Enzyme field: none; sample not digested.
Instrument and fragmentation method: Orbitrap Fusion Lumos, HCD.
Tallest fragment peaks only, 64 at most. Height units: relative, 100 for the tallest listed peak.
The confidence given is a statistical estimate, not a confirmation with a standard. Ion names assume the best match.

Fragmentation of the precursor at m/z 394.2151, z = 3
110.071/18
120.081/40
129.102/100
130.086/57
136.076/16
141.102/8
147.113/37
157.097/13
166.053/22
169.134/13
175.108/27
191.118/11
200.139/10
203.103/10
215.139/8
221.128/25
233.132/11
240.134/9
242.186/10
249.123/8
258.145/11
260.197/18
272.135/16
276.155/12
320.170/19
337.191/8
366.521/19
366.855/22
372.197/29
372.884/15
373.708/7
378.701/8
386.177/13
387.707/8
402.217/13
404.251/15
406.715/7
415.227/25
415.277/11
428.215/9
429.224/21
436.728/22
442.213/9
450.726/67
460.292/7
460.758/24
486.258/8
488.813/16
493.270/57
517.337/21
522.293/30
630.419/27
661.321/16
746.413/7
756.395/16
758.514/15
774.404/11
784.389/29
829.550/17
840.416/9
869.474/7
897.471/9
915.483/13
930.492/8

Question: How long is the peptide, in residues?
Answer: 9 residues.

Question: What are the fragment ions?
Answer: 147.113 [y1], 260.197 [y2], 460.758 [y7++], 784.389 [b6], 129.102 [y1-H2O], 130.086 [y1-NH3], 242.186 [y2-H2O], 233.132 [a2], 372.884 [prec-CH4SO+++], 110.071 [immonium H], 120.081 [immonium F], 136.076 [immonium Y]

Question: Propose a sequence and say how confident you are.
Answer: {"M(ox)LYRFGHLK": "99%"}

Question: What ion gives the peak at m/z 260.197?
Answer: The peak at m/z 260.197 is the ion y2, which here means the last 2 residues (LK), charge 1+.

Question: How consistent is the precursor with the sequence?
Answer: Since the calculated m/z is 394.2147, the error works out to +1.0 ppm.